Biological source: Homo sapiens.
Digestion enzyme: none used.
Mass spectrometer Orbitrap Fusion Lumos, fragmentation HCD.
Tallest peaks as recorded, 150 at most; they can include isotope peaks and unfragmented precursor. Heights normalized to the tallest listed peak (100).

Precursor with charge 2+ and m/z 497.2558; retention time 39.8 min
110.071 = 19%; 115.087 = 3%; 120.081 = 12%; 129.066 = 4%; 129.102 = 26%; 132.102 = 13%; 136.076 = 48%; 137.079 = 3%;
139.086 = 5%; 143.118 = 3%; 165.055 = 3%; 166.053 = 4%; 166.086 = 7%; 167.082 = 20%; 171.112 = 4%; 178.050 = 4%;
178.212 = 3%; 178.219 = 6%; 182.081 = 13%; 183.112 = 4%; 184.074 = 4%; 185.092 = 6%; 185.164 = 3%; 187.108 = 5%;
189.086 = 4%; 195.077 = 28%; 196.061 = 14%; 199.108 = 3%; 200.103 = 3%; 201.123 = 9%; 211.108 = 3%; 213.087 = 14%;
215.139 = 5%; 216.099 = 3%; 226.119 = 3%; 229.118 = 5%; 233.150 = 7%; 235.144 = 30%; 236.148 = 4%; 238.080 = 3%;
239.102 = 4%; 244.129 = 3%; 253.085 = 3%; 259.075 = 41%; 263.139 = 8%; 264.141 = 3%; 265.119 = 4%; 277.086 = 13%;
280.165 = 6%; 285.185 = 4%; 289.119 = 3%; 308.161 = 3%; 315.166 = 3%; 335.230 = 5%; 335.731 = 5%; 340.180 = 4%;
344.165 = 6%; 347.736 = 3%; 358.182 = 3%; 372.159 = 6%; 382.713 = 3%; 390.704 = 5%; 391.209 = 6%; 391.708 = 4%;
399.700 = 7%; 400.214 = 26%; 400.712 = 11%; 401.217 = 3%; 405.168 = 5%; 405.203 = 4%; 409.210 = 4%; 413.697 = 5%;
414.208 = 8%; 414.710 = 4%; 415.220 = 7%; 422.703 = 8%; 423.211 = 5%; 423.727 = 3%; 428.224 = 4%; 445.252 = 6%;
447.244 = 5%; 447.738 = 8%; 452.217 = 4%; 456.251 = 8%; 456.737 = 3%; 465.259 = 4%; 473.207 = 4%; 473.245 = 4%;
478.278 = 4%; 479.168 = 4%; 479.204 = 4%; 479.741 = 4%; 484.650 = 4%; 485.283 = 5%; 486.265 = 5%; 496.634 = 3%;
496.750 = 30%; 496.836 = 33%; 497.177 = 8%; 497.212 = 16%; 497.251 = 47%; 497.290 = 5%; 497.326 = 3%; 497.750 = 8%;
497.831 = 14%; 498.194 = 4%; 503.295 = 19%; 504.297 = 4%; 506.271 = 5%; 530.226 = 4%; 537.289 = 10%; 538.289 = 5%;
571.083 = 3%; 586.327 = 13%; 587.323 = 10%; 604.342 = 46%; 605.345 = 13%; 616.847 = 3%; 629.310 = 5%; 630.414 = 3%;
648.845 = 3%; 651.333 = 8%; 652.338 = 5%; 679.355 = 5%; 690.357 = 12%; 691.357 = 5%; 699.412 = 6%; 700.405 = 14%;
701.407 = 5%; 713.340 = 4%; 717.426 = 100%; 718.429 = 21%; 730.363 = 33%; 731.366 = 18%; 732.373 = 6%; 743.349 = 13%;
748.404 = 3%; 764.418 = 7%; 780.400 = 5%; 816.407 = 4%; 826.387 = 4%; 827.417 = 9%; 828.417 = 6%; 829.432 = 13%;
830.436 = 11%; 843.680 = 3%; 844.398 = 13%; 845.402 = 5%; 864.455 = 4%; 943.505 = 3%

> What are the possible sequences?
  EM(ox)LTRNTL	very high

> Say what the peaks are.
132.102	y1
213.087	b2-CH4SO
215.139	y2-H2O
233.150	y2
259.075	b2-H2O
277.086	b2
372.159	b3-H2O
422.703	b7-H2O^2+
423.727	y7-H2O^2+
465.259	prec-CH4SO^2+
473.207	b4-H2O
473.245	internal-TRNT
485.283	y4-H2O
486.265	y4-NH3
503.295	y4
504.297	y4 isotope
586.327	y5-H2O
604.342	y5
605.345	y5 isotope
629.310	b5-H2O
699.412	y6-H2O
700.405	y6-NH3
701.407	y6-NH3 isotope
717.426	y6
718.429	y6 isotope
743.349	b6-H2O
844.398	b7-H2O
845.402	b7-H2O isotope
864.455	y7
Further peaks fit a co-eluting peptide: YVSRPSHF, charge 2, m/z 496.75; its peaks: y1 166.086, b2 263.139, b4 506.271, b6 690.357, y6 730.363, b7 827.417, y7 829.432